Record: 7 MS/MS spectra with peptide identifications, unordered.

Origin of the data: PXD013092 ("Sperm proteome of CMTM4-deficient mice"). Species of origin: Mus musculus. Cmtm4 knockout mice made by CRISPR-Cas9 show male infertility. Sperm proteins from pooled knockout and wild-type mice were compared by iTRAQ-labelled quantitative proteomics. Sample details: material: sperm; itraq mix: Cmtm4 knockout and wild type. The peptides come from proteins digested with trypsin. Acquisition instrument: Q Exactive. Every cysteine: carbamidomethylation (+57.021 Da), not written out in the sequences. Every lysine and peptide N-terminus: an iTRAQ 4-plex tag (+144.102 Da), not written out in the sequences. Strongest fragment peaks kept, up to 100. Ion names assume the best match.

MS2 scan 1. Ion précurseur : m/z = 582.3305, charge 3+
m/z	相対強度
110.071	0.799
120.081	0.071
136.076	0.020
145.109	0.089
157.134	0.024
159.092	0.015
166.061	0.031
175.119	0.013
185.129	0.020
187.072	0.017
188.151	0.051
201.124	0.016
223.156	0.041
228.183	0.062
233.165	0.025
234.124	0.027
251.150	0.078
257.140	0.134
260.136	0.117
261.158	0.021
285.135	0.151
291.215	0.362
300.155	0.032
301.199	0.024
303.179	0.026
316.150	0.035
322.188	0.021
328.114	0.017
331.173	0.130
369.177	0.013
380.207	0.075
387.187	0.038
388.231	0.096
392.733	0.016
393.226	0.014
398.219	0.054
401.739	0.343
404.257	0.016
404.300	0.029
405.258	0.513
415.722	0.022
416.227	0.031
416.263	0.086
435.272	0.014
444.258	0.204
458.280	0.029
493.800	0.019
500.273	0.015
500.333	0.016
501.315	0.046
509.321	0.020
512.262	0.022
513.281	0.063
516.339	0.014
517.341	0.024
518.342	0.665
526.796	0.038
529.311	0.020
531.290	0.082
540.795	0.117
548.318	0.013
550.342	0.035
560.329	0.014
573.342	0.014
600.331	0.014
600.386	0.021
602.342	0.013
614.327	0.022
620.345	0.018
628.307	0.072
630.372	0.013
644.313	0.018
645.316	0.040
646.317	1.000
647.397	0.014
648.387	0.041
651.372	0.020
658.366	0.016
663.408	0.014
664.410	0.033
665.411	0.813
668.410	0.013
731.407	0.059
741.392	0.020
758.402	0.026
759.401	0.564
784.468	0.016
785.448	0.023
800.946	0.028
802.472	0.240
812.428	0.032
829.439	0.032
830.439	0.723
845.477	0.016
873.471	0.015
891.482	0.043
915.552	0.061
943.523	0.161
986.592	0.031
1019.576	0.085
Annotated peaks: 291.22 (y1 +K), 405.26 (y2 +N), 518.34 (y3 +L), 665.41 (y4 +F), 802.47 (y5 +H), 401.74 (y5^2), 915.55 (y6 +L), 458.28 (y6^2), 986.59 (y7 +A), 493.80 (y7^2), 550.34 (y8^2 +L), 651.37 (y10^2 +SD), 260.14 (b1 +D), 331.17 (b2 +A), 444.26 (b3 +L), 531.29 (b4 +S), 646.32 (b5 +D), 759.40 (b6 +L), 830.44 (b7 +A), 943.52 (b8 +L), 540.80 (b9^2 +H), 614.33 (b10^2 +F), 388.23 (y2-NH3), 500.33 (y3-H2O), 501.32 (y3-NH3), 647.40 (y4-H2O), 648.39 (y4-NH3), 785.45 (y5-NH3), 393.23 (y5-NH3^2), 513.28 (b4-H2O), 628.31 (b5-H2O), 741.39 (b6-H2O), 812.43 (b7-H2O), 303.18 (a2), 416.26 (a3), 731.41 (a6), 157.13 (internal-AL-CO), 185.13 (internal-AL), 201.12 (internal-LS), 223.16 (internal-LH-CO), 233.17 (internal-FL-CO), 251.15 (internal-LH), 257.14 (internal-HF-CO), 261.16 (internal-FL), 285.14 (internal-HF), 300.16 (internal-DLA), 316.15 (internal-LSD), 322.19 (internal-ALH), 387.19 (internal-ALSD), 398.22 (internal-LHF), 435.27 (internal-LALH), 512.26 (internal-HFLN), 110.07 (imm. H), 120.08 (imm. F), 145.11 (tag ion)
Candidate: DALSDLALHFLNK, 99%
Monoisotopic mass: 1743.9763 Da
Precursor error: -3.8 ppm
Bond coverage: 12 of 12
Measured neutral mass: 1743.970 Da
Stretches of unproven order: none

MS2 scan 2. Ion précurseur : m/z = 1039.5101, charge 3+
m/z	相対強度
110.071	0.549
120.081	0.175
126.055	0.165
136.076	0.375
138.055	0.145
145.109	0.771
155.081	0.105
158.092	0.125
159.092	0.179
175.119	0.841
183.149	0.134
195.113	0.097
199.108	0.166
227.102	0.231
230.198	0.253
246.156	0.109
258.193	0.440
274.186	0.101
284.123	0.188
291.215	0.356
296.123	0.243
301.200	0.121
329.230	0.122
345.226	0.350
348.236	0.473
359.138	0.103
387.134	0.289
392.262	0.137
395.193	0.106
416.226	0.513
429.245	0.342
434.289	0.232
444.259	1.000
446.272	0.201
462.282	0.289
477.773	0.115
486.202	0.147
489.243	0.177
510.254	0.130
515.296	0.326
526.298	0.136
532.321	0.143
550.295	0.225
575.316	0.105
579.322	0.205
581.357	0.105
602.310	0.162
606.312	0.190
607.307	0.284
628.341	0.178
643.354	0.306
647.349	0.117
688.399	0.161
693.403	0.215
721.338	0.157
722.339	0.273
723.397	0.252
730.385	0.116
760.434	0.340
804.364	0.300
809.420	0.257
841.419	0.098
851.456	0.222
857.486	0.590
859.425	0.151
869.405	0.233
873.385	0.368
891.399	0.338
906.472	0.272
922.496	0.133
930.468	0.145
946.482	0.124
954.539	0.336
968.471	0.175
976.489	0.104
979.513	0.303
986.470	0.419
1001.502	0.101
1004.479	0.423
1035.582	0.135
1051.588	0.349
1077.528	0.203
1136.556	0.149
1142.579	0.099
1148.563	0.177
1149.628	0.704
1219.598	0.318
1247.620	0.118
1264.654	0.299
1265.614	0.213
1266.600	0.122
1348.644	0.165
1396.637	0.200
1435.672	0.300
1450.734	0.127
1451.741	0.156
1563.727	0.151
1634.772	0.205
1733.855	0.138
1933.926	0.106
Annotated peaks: 175.12 (y1 +R), 579.32 (y4 +YLQ), 809.42 (y6 +TE), 906.47 (y7 +P), 1136.56 (y9 +ET), 1265.61 (y10 +E), 1396.64 (y11 +M), 258.19 (b1 +I), 462.28 (b3 +GF), 723.40 (b5 +FN), 851.46 (b6 +Q), 979.51 (b7 +Q), 1142.58 (b8 +Y), 158.09 (y1-NH3), 230.20 (a1), 434.29 (a3), 510.25 (internal-QLHM), 110.07 (imm. H), 120.08 (imm. F), 136.08 (imm. Y), 145.11 (tag ion)
Candidate: IGFFNQQYAEQLHMEETPTEYLQR, 90%
Monoisotopic mass: 3115.4831 Da
Precursor error: +8.1 ppm
Bond coverage: 13 of 23
Measured neutral mass: 3115.508 Da
Stretches of unproven order: G2-F3, F4-N5, A9-H13, E16-T17, T19-E20, Y21-Q23

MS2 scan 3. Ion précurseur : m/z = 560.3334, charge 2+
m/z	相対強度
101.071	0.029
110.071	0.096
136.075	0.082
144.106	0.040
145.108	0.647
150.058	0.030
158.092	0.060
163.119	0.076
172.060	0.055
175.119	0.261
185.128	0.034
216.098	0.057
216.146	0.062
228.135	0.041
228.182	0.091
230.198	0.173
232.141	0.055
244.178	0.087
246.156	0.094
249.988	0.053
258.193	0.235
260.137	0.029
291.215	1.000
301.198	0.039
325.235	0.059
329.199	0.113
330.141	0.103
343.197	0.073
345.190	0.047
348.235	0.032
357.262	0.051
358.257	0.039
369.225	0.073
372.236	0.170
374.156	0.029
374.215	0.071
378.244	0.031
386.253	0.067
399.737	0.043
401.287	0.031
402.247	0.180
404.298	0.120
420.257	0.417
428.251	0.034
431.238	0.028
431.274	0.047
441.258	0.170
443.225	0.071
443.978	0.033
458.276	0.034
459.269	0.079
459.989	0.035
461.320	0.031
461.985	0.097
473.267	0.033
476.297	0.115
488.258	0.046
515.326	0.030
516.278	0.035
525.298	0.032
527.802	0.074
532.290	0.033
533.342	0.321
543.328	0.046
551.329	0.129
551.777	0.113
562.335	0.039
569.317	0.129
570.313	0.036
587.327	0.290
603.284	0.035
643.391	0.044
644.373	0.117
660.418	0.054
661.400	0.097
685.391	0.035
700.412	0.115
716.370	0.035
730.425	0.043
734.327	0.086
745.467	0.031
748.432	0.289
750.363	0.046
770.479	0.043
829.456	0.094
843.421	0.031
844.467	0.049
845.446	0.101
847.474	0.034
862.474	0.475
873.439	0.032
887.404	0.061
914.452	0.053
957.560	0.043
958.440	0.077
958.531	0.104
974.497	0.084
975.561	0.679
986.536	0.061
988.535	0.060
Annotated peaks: 291.22 (y1 +K), 420.26 (y2 +E), 533.34 (y3 +I), 661.40 (y4 +Q), 748.43 (y5 +S), 862.47 (y6 +N), 258.19 (b1 +L), 372.24 (b2 +N), 459.27 (b3 +S), 587.33 (b4 +Q), 700.41 (b5 +I), 829.46 (b6 +E), 402.25 (y2-H2O), 515.33 (y3-H2O), 643.39 (y4-H2O), 644.37 (y4-NH3), 730.43 (y5-H2O), 844.47 (y6-H2O), 845.45 (y6-NH3), 441.26 (b3-H2O), 569.32 (b4-H2O), 230.20 (a1), 431.27 (a3), 551.33 (precursor-H2O^2), 216.10 (internal-SQ), 330.14 (internal-NSQ), 443.23 (internal-NSQI), 101.07 (imm. Q), 145.11 (tag ion)
Candidate: LNSQIEK, 99%
Monoisotopic mass: 1118.6539 Da
Precursor error: -1.5 ppm
Bond coverage: 6 of 6
Measured neutral mass: 1118.652 Da
Stretches of unproven order: none

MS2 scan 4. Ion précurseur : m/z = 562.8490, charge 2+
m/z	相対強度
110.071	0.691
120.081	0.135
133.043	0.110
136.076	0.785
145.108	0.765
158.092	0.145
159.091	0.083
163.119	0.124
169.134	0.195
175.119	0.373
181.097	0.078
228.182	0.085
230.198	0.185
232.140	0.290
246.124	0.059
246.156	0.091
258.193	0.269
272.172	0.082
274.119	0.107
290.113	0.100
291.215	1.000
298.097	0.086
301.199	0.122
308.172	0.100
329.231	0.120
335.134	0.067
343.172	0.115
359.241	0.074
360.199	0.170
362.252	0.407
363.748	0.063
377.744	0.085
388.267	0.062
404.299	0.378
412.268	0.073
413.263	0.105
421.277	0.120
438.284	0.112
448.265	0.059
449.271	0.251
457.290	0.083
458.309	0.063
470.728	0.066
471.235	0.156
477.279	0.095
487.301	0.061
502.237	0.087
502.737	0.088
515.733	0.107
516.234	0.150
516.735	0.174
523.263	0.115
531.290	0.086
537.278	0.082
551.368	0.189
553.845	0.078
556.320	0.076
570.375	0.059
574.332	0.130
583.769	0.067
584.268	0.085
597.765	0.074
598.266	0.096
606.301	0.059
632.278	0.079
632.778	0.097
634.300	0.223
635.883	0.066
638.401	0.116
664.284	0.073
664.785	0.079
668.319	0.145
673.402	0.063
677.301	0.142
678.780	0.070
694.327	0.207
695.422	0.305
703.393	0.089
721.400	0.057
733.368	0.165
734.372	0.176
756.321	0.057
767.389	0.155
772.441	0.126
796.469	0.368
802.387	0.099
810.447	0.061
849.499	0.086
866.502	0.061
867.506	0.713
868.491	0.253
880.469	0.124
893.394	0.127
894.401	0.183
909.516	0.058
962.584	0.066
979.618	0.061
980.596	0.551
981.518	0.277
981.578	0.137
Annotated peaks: 291.22 (y1 +K), 404.30 (y2 +L), 551.37 (y3 +F), 638.40 (y4 +S), 695.42 (y5 +G), 796.47 (y6 +T), 867.51 (y7 +A), 258.19 (b1 +I), 329.23 (b2 +A), 487.30 (b4 +TG), 574.33 (b5 +S), 721.40 (b6 +F), 849.50 (y7-H2O), 412.27 (b3-H2O), 556.32 (b5-H2O), 703.39 (b6-H2O), 230.20 (a1), 553.85 (precursor-H2O^2), 120.08 (imm. F), 145.11 (tag ion)
Candidate: IATGSFLK, 99%
Monoisotopic mass: 1123.6845 Da
Precursor error: -0.9 ppm
Bond coverage: 7 of 7
Measured neutral mass: 1123.683 Da
Stretches of unproven order: none

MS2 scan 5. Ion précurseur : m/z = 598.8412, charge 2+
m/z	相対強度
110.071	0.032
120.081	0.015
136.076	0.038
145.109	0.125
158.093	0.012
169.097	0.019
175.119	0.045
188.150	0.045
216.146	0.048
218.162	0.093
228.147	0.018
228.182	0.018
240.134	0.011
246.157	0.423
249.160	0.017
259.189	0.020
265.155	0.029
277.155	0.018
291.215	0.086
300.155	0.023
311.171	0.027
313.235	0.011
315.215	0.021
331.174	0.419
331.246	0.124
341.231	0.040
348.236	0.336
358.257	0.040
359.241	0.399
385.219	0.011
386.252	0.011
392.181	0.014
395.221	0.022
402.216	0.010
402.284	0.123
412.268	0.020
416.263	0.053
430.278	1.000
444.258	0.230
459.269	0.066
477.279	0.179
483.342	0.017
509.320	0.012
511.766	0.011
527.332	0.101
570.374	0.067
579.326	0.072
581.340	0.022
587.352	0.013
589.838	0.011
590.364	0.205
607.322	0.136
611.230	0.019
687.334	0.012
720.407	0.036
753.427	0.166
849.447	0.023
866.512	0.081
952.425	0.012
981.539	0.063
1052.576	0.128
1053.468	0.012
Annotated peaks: 291.22 (y1 +K), 348.24 (y2 +G), 477.28 (y3 +E), 590.36 (y4 +L), 753.43 (y5 +Y), 866.51 (y6 +L), 981.54 (y7 +D), 216.15 (b1 +A), 331.17 (b2 +D), 444.26 (b3 +L), 607.32 (b4 +Y), 720.41 (b5 +L), 849.45 (b6 +E), 459.27 (y3-H2O), 188.15 (a1), 416.26 (a3), 579.33 (a4), 589.84 (precursor-H2O^2), 249.16 (internal-LY-CO), 277.16 (internal-LY), 300.16 (internal-LEG), 392.18 (internal-DLY), 136.08 (imm. Y), 145.11 (tag ion)
Candidate: ADLYLEGK, 99%
Monoisotopic mass: 1195.6692 Da
Precursor error: -1.1 ppm
Bond coverage: 7 of 7
Measured neutral mass: 1195.668 Da
Stretches of unproven order: none

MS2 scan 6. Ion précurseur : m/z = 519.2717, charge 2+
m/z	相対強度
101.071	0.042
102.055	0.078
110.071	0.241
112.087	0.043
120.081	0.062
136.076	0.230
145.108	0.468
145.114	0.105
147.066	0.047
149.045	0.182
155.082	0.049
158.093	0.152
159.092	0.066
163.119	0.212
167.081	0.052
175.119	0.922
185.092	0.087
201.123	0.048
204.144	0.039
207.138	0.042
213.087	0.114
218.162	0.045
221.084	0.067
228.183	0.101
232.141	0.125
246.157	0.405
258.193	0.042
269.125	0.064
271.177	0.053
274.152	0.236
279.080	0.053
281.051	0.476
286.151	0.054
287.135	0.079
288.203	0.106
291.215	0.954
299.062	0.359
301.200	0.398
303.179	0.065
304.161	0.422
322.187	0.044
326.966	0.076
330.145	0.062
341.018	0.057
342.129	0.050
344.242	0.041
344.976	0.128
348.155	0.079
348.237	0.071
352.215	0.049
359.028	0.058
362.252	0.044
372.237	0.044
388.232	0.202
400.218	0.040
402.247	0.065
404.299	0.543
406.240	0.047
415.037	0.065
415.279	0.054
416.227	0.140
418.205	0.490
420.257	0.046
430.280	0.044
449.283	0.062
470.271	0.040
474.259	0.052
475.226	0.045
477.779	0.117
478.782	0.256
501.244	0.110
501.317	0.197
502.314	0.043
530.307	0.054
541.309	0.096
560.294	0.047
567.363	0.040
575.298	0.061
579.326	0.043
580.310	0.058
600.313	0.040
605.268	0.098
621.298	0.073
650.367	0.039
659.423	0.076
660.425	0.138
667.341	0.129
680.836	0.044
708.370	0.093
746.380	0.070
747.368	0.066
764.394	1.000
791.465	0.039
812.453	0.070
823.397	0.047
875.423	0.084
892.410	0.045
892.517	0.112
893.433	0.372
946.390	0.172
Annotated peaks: 175.12 (y1 +R), 304.16 (y2 +E), 580.31 (y4 +YL), 667.34 (y5 +S), 764.39 (y6 +P), 274.15 (b1 +E), 621.30 (b4 +PSY), 158.09 (y1-NH3), 286.15 (y2-H2O), 287.14 (y2-NH3), 400.22 (y3-NH3), 746.38 (y6-H2O), 747.37 (y6-NH3), 246.16 (a1), 330.15 (internal-PSY-H2O), 348.16 (internal-PSY), 102.06 (imm. E), 112.09 (imm. R-NH3), 136.08 (imm. Y), 145.11 (tag ion)
Candidate: EPSYLER, 98%
Monoisotopic mass: 1036.5311 Da
Precursor error: -2.2 ppm
Bond coverage: 6 of 6
Measured neutral mass: 1036.529 Da
Stretches of unproven order: none

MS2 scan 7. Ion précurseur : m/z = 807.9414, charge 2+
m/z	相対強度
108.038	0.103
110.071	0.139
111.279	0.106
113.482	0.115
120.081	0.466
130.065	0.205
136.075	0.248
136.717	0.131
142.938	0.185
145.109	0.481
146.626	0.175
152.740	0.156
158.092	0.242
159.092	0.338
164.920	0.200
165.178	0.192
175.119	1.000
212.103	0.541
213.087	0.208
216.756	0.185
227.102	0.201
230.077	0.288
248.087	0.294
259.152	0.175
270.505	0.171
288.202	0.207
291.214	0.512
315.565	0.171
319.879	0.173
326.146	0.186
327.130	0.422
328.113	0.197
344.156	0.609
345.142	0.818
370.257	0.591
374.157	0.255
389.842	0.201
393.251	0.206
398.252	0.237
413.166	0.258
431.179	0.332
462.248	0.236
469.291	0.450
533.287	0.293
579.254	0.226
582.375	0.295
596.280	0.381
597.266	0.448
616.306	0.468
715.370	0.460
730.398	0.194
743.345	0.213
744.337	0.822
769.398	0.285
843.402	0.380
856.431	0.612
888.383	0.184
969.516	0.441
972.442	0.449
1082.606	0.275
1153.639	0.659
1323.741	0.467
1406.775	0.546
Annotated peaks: 175.12 (y1 +R), 769.40 (y6), 856.43 (y7 +S), 969.52 (y8 +I), 1082.61 (y9 +L), 1153.64 (y10 +A), 1323.74 (y12 +GL), 462.25 (b3 +M(+15.99)GL), 533.29 (b4 +A), 158.09 (y1-NH3), 398.25 (b3-CH4SO), 469.29 (b4-CH4SO), 582.38 (b5-CH4SO), 120.08 (imm. F), 136.08 (imm. Y), 145.11 (tag ion)
Candidate: M(+15.99)GLALISGYNLFR, 99%
Monoisotopic mass: 1613.8721 Da
Precursor error: -2.4 ppm
Bond coverage: 7 of 12
Measured neutral mass: 1613.868 Da
Stretches of unproven order: G2-L3, G8-F12